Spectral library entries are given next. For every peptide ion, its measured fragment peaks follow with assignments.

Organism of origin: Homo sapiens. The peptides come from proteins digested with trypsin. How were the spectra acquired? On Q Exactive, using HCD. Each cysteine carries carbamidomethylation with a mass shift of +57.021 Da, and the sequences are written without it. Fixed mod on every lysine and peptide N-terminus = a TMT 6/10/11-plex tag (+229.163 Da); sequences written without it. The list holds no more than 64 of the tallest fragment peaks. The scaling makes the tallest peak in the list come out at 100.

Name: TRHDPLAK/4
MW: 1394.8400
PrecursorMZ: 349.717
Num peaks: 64
120.081 2
158.092 3
159.100 3
173.150 2
175.119 10
176.159 2
183.149 5
188.160 1
192.644 4
196.061 1
199.466 5
208.798 2 b3 3+
223.145 7
230.170 26 intact tag
234.150 7
236.165 1
244.163 5 b2 2+
247.140 14 b4 3+
248.181 19
253.093 3 internal-HD
270.159 4
277.696 2
287.192 5
290.181 6
296.181 2
298.695 6
304.181 7 b3-NH3 2+
312.693 14 b3 2+
313.208 2
317.697 54
321.206 8
325.701 3
326.217 4
330.233 9
331.217 3 b1
334.214 14
343.254 2
347.204 3
358.229 8
359.249 2 y1-NH3
361.201 17 b4-H2O 2+
361.694 7 b4-NH3 2+
369.704 3
370.206 100 b4 2+
374.743 5
376.276 50 y1
402.251 3
404.735 3
406.265 8
418.732 24 b5 2+
445.297 7
446.308 3
447.313 65 y2
451.784 3
460.276 2
461.277 10
470.292 3 b2-NH3
475.274 4 b6 2+
477.261 3
480.269 2
487.318 8 b2
495.287 3
624.375 2 b3
655.390 3
Assignment confidence: secure